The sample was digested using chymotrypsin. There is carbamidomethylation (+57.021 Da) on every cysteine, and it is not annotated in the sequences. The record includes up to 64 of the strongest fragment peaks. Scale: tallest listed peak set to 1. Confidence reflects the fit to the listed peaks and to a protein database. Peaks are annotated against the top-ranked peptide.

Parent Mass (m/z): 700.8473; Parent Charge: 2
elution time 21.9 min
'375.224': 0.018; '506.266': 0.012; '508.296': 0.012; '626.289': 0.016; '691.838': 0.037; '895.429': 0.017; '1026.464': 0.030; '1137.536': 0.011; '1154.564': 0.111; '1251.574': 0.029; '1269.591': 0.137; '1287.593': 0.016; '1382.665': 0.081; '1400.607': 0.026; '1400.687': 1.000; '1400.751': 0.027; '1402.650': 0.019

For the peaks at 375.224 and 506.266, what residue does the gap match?
The observed gap, 131.042, agrees with the residue mass of methionine (M), 131.040.

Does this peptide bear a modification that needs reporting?
None.

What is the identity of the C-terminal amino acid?
L/I = leucine or isoleucine.

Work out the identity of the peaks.
1400.687,precursor
1269.591,b10
1154.564,b9
691.838,precursor-H2O 2+
1026.464,b8
1251.574,b10-H2O
375.224,y3
895.429,b7
626.289,b10-H2O 2+
508.296,b4
506.266,y4
1137.536,b9-NH3

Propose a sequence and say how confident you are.
KKNHEEEMKDL
Est. probability: 99%

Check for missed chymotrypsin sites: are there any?
No missed cleavages.